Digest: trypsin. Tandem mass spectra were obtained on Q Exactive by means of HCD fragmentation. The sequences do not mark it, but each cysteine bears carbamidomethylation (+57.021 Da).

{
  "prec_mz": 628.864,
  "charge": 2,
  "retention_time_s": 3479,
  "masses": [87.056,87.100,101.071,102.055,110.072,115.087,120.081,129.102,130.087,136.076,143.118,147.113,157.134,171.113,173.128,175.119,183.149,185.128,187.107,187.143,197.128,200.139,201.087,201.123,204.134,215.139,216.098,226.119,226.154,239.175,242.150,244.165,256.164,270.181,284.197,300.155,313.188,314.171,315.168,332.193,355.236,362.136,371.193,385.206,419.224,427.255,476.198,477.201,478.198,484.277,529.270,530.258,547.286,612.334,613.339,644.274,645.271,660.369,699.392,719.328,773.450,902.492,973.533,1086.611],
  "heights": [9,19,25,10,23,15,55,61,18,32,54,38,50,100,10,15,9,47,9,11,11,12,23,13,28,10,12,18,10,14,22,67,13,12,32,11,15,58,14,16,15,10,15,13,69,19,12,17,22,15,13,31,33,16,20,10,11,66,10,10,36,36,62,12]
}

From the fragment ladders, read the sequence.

Precursor m/z 628.864 at 2+ works out to 1255.713 Da neutral mass.

y fragments, read from the C-terminus, starting with one water and one proton (19.018):
y1 147.113: +128.095 = K
y2 204.134: +57.021 = G
y3 332.193: +128.059 = Q
y4 419.224: +87.031 = S
y5 547.286: +128.062 = Q
y6 660.369: +113.083 = L/I
y7 773.450: +113.081 = L/I
y9 973.533: +200.083 = possibly A + E (order not shown)
y10 1086.611: +113.078 = L/I
MH+ - last y ion: 170.11 = possibly A + V, or G + L/I (order not shown)

b series read N-terminus first; origin at a proton (1.007):
b2 171.113: +170.106 = possibly A + V, or G + L/I (order not shown)
b3 284.197: +113.084 = L/I
b4 427.255: +143.058 = E(+14.02)
b5 484.277: +57.022 = G

Sequence with mass gaps: {170.106}LE[Methyl]GLLQSQGK. Any L could be I.

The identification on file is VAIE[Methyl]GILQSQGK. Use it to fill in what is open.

VA weighs 170.106, for the gap of 170.106.
The peptide's calculated mass is 1255.714 Da.

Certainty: strong
Fragment assignments: 101.071 [imm Q], 129.102 [y(1)-H2O], 130.087 [y(1)-NH3], 143.118 [a(2)], 147.113 [y(1)], 157.134 [int. AI-CO], 171.113 [b(2)], 185.128 [int. AI], 187.107 [y(2)-NH3], 201.087 [int. E[Methyl]G], 204.134 [y(2)], 216.098 [int. QS], 242.150 [int. LQ], 284.197 [b(3)], 314.171 [int. IE[Methyl]G], 315.168 [y(3)-NH3], 332.193 [y(3)], 355.236 [int. ILQ], 385.206 [int. AIE[Methyl]G], 419.224 [y(4)], 427.255 [b(4)], 484.277 [b(5)], 529.270 [y(5)-H2O], 530.258 [y(5)-NH3], 547.286 [y(5)], 660.369 [y(6)], 773.450 [y(7)], 973.533 [y(9)], 1086.611 [y(10)]